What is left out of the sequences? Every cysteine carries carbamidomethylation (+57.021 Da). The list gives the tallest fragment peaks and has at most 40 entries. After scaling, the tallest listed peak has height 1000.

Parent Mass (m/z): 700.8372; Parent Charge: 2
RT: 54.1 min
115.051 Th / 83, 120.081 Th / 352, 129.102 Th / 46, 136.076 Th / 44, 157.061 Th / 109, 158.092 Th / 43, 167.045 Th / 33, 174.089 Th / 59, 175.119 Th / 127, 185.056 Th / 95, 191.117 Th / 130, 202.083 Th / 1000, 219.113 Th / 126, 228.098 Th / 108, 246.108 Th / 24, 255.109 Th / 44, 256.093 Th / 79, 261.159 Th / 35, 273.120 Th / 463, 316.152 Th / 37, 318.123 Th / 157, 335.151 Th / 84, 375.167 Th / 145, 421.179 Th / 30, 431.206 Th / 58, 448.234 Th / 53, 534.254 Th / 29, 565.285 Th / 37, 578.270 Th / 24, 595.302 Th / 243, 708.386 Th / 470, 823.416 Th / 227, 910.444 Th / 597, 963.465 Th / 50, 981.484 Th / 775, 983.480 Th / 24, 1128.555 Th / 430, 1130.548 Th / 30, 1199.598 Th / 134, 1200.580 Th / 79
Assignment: SNAFASDIFLCR - 99%
Modifications: only the fixed ones
Molecular formula: C61H93N17O19S
Intensity explained: 87%
Cleavages seen: 10 of 11
Protein match: Phosphocarrier protein HPr (ptsH, S5ZK18)
Neutral mass: 1399.660 Da
Annotated peaks: imm. F at 120.081, y1-NH3 at 158.092, a2 at 174.089, y1 at 175.119, b2-NH3 at 185.056, AF-CO internal at 191.117, b2 at 202.083, AF internal at 219.113, b3-H2O at 255.109, b3-NH3 at 256.093, IF internal at 261.159, b3 at 273.120, SDI internal at 316.152, y2-NH3 at 318.123, y2 at 335.151, y3-NH3 at 431.206, y3 at 448.234, y4 at 595.302, y5 at 708.386, y6 at 823.416, y7 at 910.444, y8-H2O at 963.465, y8 at 981.484, y9 at 1128.555, y10 at 1199.598

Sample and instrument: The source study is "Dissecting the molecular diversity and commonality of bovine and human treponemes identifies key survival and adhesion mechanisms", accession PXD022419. Recorded for this sample: organism: Treponema pedis; material: cell pellet. The proteins were cleaved with trypsin. Instrument used: Q Exactive.